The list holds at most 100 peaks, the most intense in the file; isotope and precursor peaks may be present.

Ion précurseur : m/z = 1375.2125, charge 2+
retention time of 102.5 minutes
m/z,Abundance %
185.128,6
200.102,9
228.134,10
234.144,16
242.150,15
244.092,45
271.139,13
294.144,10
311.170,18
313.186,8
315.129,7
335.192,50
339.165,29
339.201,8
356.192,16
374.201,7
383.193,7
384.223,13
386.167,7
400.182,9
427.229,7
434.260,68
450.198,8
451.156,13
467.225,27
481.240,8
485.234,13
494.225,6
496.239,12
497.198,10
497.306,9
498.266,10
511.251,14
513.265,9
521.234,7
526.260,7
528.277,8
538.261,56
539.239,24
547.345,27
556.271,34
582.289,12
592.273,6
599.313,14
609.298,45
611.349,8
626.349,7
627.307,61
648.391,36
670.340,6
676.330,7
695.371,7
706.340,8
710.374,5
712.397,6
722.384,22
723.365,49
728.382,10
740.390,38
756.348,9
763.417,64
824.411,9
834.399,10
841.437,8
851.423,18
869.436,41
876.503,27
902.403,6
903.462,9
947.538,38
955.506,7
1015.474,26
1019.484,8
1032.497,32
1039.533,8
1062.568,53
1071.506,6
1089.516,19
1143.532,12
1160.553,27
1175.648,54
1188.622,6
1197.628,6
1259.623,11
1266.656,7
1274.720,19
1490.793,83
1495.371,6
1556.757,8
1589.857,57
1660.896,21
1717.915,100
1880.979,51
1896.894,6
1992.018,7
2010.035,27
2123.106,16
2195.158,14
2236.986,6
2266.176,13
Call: ENIQAALEYGAVDTVIDAIDTIVTSK
ID confidence: very high, 99%
Chemical formula: C120H197N29O44
Calculated monoisotopic mass: 2748.4069 Da
Precursor error: +1.3 ppm
Share of listed intensity explained: 80%
Cleavages seen: 21 of 25
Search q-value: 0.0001
From protein: Ribitol-5-phosphate cytidylyltransferase 1 (tarI1, Q99WW8)
Residues: 124-149
Measured neutral mass: 2748.410 Da
Order not shown by the fragments: E1-N2, I3-Q4, D13-T14, S25-K26
Ions assigned: int. AL (185.128), int. QA (200.102), int. NI (228.134), y2 (234.144), int. IQ (242.150), b2 (244.092), int. QAA (271.139), int. IQA (313.186), y3 (335.192), b3-H2O (339.165), int. NIQ (356.192), int. IQAA (384.223), int. NIQA (427.229), y4 (434.260), b4-H2O (467.225), b4 (485.234), a5 (528.277), b5-H2O (538.261), b5-NH3 (539.239), y5 (547.345), b5 (556.271), a6 (599.313), b6-H2O (609.298), b6 (627.307), y6 (648.391), a7 (712.397), b7-H2O (722.384), b7-NH3 (723.365), b7 (740.390), y7 (763.417), a8 (841.437), b8-H2O (851.423), b8 (869.436), y8 (876.503), y9 (947.538), b9-NH3 (1015.474), b9 (1032.497), y10 (1062.568), b10-H2O (1071.506), b10 (1089.516), b11-NH3 (1143.532), b11 (1160.553), y11 (1175.648), b12 (1259.623), y12 (1274.720), y14 (1490.793), b15-H2O (1556.757), y15 (1589.857), y16 (1660.896), y17 (1717.915), y18 (1880.979), y19-H2O (1992.018), y19 (2010.035), y20 (2123.106)

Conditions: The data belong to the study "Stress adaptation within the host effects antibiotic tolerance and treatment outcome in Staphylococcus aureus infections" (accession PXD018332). The origin of the sample is Staphylococcus aureus. Experimental condition: extract: insoluble protein fraction, trypsin digest. Digest: trypsin. MS/MS acquired on Q Exactive.